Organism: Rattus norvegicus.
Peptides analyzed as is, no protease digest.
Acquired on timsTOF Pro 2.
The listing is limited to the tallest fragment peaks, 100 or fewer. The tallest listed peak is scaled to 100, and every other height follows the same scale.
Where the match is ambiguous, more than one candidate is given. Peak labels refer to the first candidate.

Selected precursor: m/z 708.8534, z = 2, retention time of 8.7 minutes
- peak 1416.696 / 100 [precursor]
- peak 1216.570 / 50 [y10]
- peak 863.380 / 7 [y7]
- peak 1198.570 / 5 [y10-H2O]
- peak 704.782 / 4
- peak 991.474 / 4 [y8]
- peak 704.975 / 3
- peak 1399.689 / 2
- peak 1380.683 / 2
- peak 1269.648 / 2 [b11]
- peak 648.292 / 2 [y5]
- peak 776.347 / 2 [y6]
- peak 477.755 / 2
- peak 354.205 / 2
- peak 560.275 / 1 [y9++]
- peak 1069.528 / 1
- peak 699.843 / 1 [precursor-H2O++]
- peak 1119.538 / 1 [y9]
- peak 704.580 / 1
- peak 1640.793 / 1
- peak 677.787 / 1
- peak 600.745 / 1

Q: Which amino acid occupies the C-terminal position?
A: Glutamate, E.

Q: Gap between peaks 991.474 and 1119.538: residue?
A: The distance between the peaks is 128.064, which fits the residue mass of glutamine (Q), 128.059.

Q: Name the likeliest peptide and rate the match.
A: SLPQKSQRTQDE (99%)

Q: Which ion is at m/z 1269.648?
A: The peak at m/z 1269.648 is b11: the first 11 residues (SLPQKSQRTQD), charge 1+.

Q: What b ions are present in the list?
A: b11.

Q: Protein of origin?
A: Myelin basic protein (Mbp, P02688), residues 96 to 107.

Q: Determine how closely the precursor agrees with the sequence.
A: -5.8 ppm, based on a calculated m/z of 708.8575.